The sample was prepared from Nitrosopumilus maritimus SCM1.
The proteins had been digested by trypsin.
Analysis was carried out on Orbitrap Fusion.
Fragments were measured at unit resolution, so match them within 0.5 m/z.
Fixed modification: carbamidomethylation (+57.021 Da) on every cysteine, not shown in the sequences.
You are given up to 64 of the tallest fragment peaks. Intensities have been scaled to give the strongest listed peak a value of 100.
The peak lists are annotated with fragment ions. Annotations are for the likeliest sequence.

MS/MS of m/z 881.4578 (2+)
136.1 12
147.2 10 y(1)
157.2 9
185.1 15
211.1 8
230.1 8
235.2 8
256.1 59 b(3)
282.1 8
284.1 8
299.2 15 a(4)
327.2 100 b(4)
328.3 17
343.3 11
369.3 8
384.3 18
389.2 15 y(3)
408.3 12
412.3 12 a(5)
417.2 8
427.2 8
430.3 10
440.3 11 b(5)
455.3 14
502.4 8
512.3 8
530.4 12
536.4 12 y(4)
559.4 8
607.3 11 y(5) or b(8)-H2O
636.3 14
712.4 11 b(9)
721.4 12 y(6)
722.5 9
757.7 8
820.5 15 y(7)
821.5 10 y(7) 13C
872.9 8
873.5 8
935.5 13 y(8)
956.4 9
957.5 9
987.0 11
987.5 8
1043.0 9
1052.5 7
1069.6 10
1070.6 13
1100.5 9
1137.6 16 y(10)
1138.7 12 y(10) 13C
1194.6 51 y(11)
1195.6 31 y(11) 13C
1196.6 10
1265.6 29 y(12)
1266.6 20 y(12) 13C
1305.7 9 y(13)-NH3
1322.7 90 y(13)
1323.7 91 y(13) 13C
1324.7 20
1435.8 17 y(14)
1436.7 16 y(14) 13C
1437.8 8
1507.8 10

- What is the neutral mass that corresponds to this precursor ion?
  1760.901 Da, found by subtracting 1.00728 from the m/z and multiplying the difference by 2.

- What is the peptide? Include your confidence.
    AAIAIGAGSDDVNAFLEK: 99%